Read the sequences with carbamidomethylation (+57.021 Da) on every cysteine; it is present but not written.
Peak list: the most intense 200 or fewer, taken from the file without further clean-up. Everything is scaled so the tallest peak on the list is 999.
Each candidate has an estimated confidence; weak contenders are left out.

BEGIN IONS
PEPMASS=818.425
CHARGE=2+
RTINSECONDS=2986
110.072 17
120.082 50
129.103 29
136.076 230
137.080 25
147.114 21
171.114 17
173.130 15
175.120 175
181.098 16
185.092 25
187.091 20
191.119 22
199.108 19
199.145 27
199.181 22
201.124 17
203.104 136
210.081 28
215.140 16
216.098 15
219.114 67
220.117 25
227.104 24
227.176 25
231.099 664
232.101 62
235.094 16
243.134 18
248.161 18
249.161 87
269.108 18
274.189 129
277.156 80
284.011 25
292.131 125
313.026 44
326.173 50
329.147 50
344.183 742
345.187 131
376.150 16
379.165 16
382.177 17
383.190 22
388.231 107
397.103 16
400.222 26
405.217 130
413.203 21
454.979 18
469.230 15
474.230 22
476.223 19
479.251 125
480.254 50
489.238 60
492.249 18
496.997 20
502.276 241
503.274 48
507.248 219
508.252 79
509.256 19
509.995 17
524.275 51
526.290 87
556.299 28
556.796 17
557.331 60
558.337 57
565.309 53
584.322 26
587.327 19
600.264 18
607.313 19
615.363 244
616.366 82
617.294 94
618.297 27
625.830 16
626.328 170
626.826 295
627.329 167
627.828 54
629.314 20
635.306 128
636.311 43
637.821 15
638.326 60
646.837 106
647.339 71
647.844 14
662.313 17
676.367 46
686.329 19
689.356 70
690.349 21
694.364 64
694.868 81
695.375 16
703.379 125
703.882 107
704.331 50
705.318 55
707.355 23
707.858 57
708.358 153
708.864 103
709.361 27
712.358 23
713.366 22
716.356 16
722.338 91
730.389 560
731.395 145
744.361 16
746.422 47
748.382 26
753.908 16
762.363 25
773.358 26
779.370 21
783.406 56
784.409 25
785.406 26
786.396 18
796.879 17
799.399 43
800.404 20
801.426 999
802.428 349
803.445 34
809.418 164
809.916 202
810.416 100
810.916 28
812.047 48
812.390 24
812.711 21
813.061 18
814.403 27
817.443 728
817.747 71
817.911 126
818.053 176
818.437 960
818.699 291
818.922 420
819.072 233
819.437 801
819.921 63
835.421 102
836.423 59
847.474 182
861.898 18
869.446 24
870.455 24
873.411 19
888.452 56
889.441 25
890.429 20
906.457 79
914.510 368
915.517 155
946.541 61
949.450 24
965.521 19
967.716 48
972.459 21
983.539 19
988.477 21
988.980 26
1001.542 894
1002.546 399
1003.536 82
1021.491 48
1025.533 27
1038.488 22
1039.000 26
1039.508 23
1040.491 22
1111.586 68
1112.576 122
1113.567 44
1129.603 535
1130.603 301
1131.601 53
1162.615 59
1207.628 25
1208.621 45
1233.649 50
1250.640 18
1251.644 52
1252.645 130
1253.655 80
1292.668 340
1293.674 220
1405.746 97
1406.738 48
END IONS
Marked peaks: 175.12 y1+ +R | 274.19 y2+ +V | 388.23 y3+ +N | 502.28 y4+ +N | 615.36 y5+ +L | 730.39 y6+ +D | 801.43 y7+ +A | 914.51 y8+ +L | 1001.54 y9+ +S | 1129.60 y10+ +Q | 565.31 y10++ | 1292.67 y11+ +Y | 646.84 y11++ | 1405.75 y12+ +L | 703.38 y12++ | 231.10 b2+ +TE | 344.18 b3+ +L | 507.25 b4+ +Y | 635.31 b5+ +Q | 722.34 b6+ +S | 835.42 b7+ +L | 906.46 b8+ +A | 1021.49 b9+ +D | 983.54 y9-H2O+ | 1111.59 y10-H2O+ | 1112.58 y10-NH3+ | 556.30 y10-H2O++ | 638.33 y11-NH3++ | 694.87 y12-NH3++ | 326.17 b3-H2O+ | 489.24 b4-H2O+ | 617.29 b5-H2O+ | 704.33 b6-H2O+ | 705.32 b6-NH3+ | 888.45 b8-H2O+ | 889.44 b8-NH3+ | 203.10 a2+ | 479.25 a4+ | 607.31 a5+ | 809.42 prec-H2O++ | 809.92 prec-NH3++ | 173.13 internal-SL-CO | 201.12 internal-SL | 215.14 internal-EL-CO | 216.10 internal-QS | 243.13 internal-EL | 249.16 internal-LY-CO | 277.16 internal-LY | 292.13 internal-YQ | 379.17 internal-YQS | 400.22 internal-QSLA | 405.22 internal-LYQ | 492.25 internal-LYQS | 136.08 Y immonium | 137.08 Y immonium M+1 | 232.10 b2+ M+1 | 345.19 b3+ M+1 | 480.25 a4+ M+1 | 508.25 b4+ M+1 | 509.26 b4+ M+2 | 556.80 y10-H2O++ M+1 | 616.37 y5+ M+1 | 618.30 b5-H2O+ M+1 | 636.31 b5+ M+1 | 647.34 y11++ M+1 | 647.84 y11++ M+2 | 695.38 y12-NH3++ M+1 | 703.88 y12++ M+1 | 731.40 y6+ M+1 | 802.43 y7+ M+1 | 810.42 prec-NH3++ M+1 | 810.92 prec-NH3++ M+2 | 836.42 b7+ M+1 | 915.52 y8+ M+1 | 1002.55 y9+ M+1 | 1130.60 y10+ M+1 | 1131.60 y10+ M+2 | 1293.67 y11+ M+1 | 1406.74 y12+ M+1
Assignment: TELYQSLADLNNVR (confident)
Modifications: none
Elemental formula: C70H114N20O25
Theoretical neutral mass: 1634.8264 Da
Intensity explained: 59%
Backbone bonds with an ion: 12 of 13
Source protein: Dystrophin (DMD, P11532)
Protein positions: 3089-3102
Taxon: Homo sapiens
Neutral mass: 1634.835 Da
Order taken from the database: T1-E2

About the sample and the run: The sample material stems from Homo sapiens. Precursor fragmentation: HCD.